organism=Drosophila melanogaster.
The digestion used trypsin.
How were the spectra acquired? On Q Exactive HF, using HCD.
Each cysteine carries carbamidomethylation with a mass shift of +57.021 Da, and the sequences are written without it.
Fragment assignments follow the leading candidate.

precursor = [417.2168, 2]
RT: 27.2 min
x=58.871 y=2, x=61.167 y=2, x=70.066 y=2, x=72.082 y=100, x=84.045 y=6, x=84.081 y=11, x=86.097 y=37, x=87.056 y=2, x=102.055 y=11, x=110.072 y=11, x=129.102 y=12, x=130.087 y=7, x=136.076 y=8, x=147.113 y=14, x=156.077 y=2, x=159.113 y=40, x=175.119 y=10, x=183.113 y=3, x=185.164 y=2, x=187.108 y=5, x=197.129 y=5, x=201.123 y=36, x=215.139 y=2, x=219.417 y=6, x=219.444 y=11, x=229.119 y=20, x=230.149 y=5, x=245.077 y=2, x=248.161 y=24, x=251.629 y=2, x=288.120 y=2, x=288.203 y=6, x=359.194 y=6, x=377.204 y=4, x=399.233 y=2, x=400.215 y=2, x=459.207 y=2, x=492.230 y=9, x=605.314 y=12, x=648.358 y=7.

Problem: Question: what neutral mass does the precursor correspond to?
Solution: The calculation (m/z − 1.00728) × 2 returns 832.419 Da.

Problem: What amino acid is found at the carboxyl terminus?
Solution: Lysine [K].

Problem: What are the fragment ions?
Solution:
* 72.082 = immonium V
* 84.045 = immonium E-H2O
* 84.081 = immonium K-NH3
* 86.097 = immonium L/I
* 102.055 = immonium E
* 129.102 = y1-H2O
* 130.087 = y1-NH3
* 147.113 = y1
* 201.123 = a2
* 229.119 = b2
* 230.149 = y2-H2O
* 245.077 = DE internal
* 248.161 = y2
* 359.194 = y3-H2O
* 377.204 = y3
* 459.207 = IDET internal
* 492.230 = y4
* 605.314 = y5

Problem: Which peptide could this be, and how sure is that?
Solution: VEIDETK
Estimated probability: 99%

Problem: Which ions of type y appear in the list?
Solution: y1, y2, y3, y4 and y5.

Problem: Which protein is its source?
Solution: Integrin beta-PS (mys, P11584), residues 730 to 736.

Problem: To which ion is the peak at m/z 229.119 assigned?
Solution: That peak, m/z 229.119, is b2: the first 2 residues (VE), charge 1+.

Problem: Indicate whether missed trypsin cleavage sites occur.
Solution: No.